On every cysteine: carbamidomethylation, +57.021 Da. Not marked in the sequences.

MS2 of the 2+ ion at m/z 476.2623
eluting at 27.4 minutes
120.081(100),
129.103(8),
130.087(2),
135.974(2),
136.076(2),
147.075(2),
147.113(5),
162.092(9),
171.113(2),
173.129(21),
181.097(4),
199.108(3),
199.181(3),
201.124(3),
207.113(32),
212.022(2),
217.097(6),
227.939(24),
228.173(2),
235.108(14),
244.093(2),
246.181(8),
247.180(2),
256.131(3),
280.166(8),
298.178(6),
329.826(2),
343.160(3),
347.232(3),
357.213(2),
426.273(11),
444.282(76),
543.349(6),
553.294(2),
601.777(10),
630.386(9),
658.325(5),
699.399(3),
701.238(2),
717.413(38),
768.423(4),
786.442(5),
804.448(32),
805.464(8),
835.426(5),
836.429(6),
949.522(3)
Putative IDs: {"FSSSVPTVK": "confident"}
Molecular formula: C43H70N10O14
Theoretical neutral mass: 950.5073 Da
Error: +2.9 ppm
Bond coverage: 8 of 8
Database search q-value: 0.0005
Specificity: one end was not made by the enzyme
What each peak is: {"y1": 147.113, "y2": 246.181, "y3": 347.232, "y4": 444.282, "y5": 543.349, "y6": 630.386, "y7": 717.413, "y8": 804.448, "b2": 235.108, "y1-H2O": 129.103, "y1-NH3": 130.087, "y2-H2O": 228.173, "y4-H2O": 426.273, "y7-H2O": 699.399, "y8-H2O": 786.442, "b2-H2O": 217.097, "a2": 207.113, "int. PT-CO": 171.113, "int. TV-CO": 173.129, "int. PT-H2O": 181.097, "int. PT": 199.108, "int. TV": 201.124, "int. VPT-H2O": 280.166, "int. VPT": 298.178, "immonium F": 120.081}

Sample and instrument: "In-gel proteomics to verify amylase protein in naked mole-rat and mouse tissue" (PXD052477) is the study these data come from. The study's record names Mus musculus and Heterocephalus glaber. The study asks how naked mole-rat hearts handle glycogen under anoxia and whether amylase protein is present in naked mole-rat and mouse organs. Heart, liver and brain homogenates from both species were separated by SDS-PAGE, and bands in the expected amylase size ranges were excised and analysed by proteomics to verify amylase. Experimental condition: extract: in-gel tryptic digest. enzyme=trypsin. The measurements used Orbitrap Exploris 480 as the mass spectrometer and HCD for fragmentation.